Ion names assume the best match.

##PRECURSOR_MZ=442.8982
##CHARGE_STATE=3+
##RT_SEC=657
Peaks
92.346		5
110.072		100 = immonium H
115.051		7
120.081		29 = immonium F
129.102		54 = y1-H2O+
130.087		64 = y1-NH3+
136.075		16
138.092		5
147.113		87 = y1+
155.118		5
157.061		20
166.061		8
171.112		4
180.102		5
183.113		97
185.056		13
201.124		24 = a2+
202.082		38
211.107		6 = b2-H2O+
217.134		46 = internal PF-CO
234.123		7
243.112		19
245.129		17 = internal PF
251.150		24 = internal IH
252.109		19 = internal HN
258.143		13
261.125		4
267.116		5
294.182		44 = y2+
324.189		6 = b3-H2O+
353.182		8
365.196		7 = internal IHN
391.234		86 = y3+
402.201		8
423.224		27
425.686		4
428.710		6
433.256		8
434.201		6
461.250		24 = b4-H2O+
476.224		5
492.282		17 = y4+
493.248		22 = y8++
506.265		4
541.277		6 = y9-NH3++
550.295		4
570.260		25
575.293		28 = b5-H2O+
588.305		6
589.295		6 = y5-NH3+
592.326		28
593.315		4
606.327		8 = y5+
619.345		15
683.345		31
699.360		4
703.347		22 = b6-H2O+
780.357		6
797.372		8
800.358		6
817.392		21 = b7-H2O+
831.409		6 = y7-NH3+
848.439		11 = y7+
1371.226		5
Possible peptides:
1. EVIHNQNTPFK (near certain, 99%)
Mods: none
Molecular formula: C59H91N17O18
Explained intensity: 61%
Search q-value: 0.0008
Residues whose order the peaks leave open: E1-I3, N5-Q6

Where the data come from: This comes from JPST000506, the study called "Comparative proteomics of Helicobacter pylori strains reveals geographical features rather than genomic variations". Conditions of this sample: organism: Helicobacter pylori. Digested with trypsin.